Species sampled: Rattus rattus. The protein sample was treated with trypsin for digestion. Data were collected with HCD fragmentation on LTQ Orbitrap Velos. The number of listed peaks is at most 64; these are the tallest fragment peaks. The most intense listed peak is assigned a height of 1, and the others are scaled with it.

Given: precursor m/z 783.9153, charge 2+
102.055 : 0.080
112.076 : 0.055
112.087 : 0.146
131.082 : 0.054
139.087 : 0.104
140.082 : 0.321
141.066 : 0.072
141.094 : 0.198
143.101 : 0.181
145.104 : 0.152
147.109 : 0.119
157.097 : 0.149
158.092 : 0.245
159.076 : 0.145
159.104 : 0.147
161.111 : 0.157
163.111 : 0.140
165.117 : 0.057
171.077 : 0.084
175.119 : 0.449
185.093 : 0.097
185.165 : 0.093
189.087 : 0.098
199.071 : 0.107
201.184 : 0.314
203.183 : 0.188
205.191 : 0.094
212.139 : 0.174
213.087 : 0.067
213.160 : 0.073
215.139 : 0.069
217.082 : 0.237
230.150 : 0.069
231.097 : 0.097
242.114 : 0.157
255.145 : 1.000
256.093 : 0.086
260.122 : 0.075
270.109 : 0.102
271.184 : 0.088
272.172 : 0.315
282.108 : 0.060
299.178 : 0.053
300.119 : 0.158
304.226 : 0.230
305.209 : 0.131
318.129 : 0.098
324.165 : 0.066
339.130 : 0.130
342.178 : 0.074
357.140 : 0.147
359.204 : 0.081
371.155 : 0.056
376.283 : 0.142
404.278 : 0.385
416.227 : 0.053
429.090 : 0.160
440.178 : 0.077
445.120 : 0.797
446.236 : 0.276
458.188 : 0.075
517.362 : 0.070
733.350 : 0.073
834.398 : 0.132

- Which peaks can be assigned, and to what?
  175.119: y1, 272.172: y2, 359.204: y3, 446.236: y4, 733.350: y7, 834.398: y8, 404.278: b1, 517.362: b2, 158.092: y1-NH3, 255.145: y2-NH3, 342.178: y3-NH3, 376.283: a1, 242.114: int TGT-H2O, 260.122: int TGT, 300.119: int TDT-H2O, 318.129: int TDT, 102.055: Imm-E, 112.087: Imm-R-NH3, 305.209: cleaved tag

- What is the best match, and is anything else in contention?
  (+304.21)-VLTDTGTESSPR, probability 0.99

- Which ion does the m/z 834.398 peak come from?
  Assignment for m/z 834.398: y8, i.e. the last 8 residues (TGTESSPR), charge 1+.

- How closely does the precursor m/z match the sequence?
  Error in ppm: -2.8 (calculated m/z 783.9175).

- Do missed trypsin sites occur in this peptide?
  Missed sites: 0.